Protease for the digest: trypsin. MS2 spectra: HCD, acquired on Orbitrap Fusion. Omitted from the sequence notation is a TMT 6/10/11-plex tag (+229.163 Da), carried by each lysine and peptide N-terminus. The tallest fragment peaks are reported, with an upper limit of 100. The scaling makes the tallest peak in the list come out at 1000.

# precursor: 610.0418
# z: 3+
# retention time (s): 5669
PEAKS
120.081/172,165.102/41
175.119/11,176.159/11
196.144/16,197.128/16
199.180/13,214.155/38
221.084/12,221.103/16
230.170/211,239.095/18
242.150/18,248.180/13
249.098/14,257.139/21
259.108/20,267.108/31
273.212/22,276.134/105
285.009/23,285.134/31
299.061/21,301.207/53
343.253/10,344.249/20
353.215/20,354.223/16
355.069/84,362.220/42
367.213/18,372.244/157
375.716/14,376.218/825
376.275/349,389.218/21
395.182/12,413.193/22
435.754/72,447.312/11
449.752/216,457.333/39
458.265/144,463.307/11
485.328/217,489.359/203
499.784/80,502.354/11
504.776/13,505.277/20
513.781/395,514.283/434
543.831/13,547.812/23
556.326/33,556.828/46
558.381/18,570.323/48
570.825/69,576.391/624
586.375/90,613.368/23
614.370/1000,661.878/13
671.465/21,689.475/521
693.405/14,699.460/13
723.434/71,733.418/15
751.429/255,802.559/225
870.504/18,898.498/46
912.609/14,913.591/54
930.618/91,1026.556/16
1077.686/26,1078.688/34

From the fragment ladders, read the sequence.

The precursor is at m/z 610.0418, its charge is 3+, and its neutral mass is 1827.104 Da.

The y ions, taken from the C-terminus, build up from water plus a proton (19.018):
y1 376.275: +357.257 = K(+229.16)
y2 489.359: +113.084 = L/I
y3 576.391: +87.032 = S
y4 689.475: +113.084 = L/I
y5 802.559: +113.084 = L/I
y6 930.618: +128.059 = Q
y7 1077.686: +147.068 = F
Taking the last y ion from MH+ leaves 750.42 = residues not identified by this step

With a proton (1.007) as the starting point, the b ladder from the N-terminus reads:
b1 301.207: +300.200 = A with the terminal +229.16
b2 372.244: +71.037 = A
b3 485.328: +113.084 = L/I
b4 614.370: +129.042 = E
b5 751.429: +137.059 = H
b6 898.498: +147.069 = F
b7 1026.556: +128.058 = Q

Answer: the peptide is AAIEHFQIISLK, with calculated mass 1827.102 Da. The mass differences alone cannot distinguish L from I.

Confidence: 0.99
What each peak is:
376.275 → y1
489.359 → y2
576.391 → y3
689.475 → y4
802.559 → y5
930.618 → y6
1077.686 → y7
301.207 → b1
372.244 → b2
485.328 → b3
614.370 → b4
751.429 → b5
376.218 → b5++
898.498 → b6
449.752 → b6++
1026.556 → b7
513.781 → b7++
570.323 → b8++
558.381 → y3-H2O
671.465 → y4-H2O
912.609 → y6-H2O
913.591 → y6-NH3
733.418 → b5-H2O
367.213 → b5-H2O++
504.776 → b7-H2O++
273.212 → a1
344.249 → a2
457.333 → a3
586.375 → a4
723.434 → a5
870.504 → a6
214.155 → internal-QI-CO
242.150 → internal-QI
249.098 → internal-EH-H2O
257.139 → internal-HF-CO
267.108 → internal-EH
276.134 → internal-FQ
285.134 → internal-HF
389.218 → internal-FQI
413.193 → internal-HFQ
120.081 → immonium F
230.170 → cleaved tag
514.283 → b7++ isotope
1078.688 → y7 isotope